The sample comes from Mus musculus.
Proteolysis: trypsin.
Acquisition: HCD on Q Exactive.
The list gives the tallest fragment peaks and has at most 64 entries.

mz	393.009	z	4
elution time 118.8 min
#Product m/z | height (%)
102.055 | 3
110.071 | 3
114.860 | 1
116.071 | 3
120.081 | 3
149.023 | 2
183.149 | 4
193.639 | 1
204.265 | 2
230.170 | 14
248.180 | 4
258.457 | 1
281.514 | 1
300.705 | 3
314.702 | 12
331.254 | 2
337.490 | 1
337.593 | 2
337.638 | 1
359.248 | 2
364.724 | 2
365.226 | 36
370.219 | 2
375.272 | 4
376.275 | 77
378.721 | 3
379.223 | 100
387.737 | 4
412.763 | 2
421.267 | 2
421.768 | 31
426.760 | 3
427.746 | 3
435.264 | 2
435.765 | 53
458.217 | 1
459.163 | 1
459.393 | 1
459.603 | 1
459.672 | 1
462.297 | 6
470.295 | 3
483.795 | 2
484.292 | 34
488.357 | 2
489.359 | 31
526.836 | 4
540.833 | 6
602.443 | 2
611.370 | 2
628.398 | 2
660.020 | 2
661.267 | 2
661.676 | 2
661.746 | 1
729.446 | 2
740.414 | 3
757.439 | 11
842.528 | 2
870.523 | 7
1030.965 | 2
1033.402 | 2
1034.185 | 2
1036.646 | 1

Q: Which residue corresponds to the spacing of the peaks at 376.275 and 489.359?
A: A difference of 113.084 is observed; it matches leucine or isoleucine (L/I), residue mass 113.084.

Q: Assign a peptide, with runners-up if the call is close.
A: [+229.1629]-RLEEIPLIK[+229.1629]
Match confidence: 0.99

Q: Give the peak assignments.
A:
  102.055 imm E
  193.639 b1++
  230.170 cleaved tag
  314.702 b3++
  359.248 y1-NH3
  370.219 b4-H2O++
  376.275 y1
  379.223 b4++
  426.760 b5-H2O++
  435.765 b5++
  484.292 b6++
  489.359 y2
  540.833 b7++
  602.443 y3
  611.370 b3-NH3
  628.398 b3
  729.446 a4
  740.414 b4-NH3
  757.439 b4
  842.528 a5
  870.523 b5

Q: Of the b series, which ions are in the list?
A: b1, b3, b4, b5, b6 and b7.

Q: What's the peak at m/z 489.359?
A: m/z 489.359 is identified as y2, representing the last 2 residues (IK), charge 1+.